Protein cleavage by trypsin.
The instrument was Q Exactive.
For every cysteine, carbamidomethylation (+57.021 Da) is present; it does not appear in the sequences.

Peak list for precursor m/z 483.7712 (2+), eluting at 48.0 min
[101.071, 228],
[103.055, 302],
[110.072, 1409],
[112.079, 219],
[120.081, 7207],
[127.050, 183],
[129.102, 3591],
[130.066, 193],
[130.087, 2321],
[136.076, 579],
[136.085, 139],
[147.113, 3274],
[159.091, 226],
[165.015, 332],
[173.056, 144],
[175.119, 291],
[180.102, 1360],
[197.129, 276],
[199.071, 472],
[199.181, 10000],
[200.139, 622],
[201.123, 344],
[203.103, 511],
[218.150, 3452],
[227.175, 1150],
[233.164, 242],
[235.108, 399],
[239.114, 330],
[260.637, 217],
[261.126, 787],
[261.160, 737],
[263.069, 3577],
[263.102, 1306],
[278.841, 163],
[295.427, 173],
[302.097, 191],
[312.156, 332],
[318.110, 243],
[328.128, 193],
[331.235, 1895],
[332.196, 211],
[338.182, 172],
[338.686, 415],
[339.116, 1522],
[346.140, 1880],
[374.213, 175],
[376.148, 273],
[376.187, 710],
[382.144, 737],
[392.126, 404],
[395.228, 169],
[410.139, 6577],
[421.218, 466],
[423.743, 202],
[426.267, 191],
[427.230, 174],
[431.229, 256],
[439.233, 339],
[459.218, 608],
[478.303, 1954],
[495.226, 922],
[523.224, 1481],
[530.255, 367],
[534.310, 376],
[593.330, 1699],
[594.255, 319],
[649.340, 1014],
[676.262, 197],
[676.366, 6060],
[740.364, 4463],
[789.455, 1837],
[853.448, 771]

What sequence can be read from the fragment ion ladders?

Neutral precursor mass: 965.528 Da, from m/z 483.7712 at charge 2+.

The y series is read from the C-terminus and starts from water plus a proton (19.018):
y1 147.113: +128.095 = K
y2 218.150: +71.037 = A
y3 331.235: +113.085 = L/I
y4 478.303: +147.068 = F
y5 593.330: +115.027 = D
y6 740.364: +147.034 = M(+15.99)
y7 853.448: +113.084 = L/I
Subtract the last y ion from the whole peptide (MH+): 113.09 = L/I

b ions in order from the N-terminus, measured from a proton (1.007):
b2 227.175: +226.168 = a mass that would fit L/I + L/I
b3 374.213: +147.038 = M(+15.99)

The peptide matched here is LIM(ox)DFLAK; its mass is calculated as 965.526 Da. The ladders do not distinguish L from I.

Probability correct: 99%
Fragment annotation:
a2+ 199.181
immonium F 120.081
int. M(ox)DF 410.139
y6-CH4SO+ 676.366
y6+ 740.364
y1-H2O+ 129.102
int. M(ox)D 263.069
y2+ 218.150
y1+ 147.113
y1-NH3+ 130.087
y4+ 478.303
y3+ 331.235
y7-CH4SO+ 789.455
y5+ 593.330
int. IM(ox)DF 523.224
int. DF 263.102
b2+ 227.175
int. IM(ox) 261.126
y7+ 853.448
int. FL 261.160
int. DFL 376.187
y2-H2O+ 200.139
int. DF-CO 235.108
y2-NH3+ 201.123
int. FL-CO 233.164
int. FLA 332.196
b3+ 374.213
y7++ 427.230
y7-CH4SO++ 395.228